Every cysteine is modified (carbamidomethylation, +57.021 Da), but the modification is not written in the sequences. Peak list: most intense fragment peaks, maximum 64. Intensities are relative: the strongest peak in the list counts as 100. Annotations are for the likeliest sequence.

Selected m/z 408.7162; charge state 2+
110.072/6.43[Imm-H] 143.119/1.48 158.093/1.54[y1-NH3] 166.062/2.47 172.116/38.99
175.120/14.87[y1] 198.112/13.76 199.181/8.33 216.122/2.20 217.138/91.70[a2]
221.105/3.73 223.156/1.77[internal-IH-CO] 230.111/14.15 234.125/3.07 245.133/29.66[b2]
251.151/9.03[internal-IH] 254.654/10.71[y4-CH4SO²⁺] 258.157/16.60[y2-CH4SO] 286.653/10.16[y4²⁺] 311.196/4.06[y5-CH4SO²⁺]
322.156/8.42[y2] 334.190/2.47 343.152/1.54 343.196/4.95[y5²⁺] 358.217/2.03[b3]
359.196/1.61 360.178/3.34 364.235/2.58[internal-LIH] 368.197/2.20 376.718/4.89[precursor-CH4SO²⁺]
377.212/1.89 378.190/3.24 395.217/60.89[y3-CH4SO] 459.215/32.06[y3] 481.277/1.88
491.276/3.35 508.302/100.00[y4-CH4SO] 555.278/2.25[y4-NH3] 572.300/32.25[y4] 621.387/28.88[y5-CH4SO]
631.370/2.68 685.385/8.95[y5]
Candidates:
  MLIHM(+15.99)R: 0.99
Mods: oxidation on M5 | Monoisotopic mass: 815.4146 Da | Intensity explained: 81% | Bond coverage: 5 of 5 | Species: Homo sapiens | Residues whose order the peaks leave open: none

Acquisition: organism=Homo sapiens. The proteins underwent trypsin digestion. Fragmentation: HCD.